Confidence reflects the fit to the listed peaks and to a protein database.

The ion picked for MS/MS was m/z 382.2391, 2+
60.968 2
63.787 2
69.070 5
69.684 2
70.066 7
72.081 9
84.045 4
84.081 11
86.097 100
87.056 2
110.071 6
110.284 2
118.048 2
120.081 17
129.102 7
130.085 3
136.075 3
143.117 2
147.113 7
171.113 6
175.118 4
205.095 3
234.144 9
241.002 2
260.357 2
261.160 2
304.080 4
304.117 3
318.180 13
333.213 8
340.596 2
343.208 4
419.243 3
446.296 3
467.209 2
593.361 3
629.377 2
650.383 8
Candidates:
1. IGFLVSK, probability 0.99
PTMs: none | Explained intensity: 77% | Stretches of unproven order: none
Ions assigned: 147.11 = y1, 234.14 = y2, 333.21 = y3, 446.30 = y4, 593.36 = y5, 650.38 = y6, 171.11 = b2, 318.18 = b3, 129.10 = y1-H2O, 130.09 = y1-NH3, 143.12 = a2, 205.10 = internal GF, 261.16 = internal FL, 72.08 = imm V, 84.08 = imm K-NH3, 86.10 = imm L/I, 120.08 = imm F

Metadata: The sample was prepared from Maribacter sp. MAR_2009_72. Sample details: strain: MAR_2009_72 (DSM 29384); material: cells; medium: HaHa_100V with 0.3 g/L casamino acids; treatment: galactose; dose: 2 g/L; time: harvest at OD600 0.25. Digestion of the proteins employed trypsin. Instrument: Q Exactive HF; fragmentation: HCD.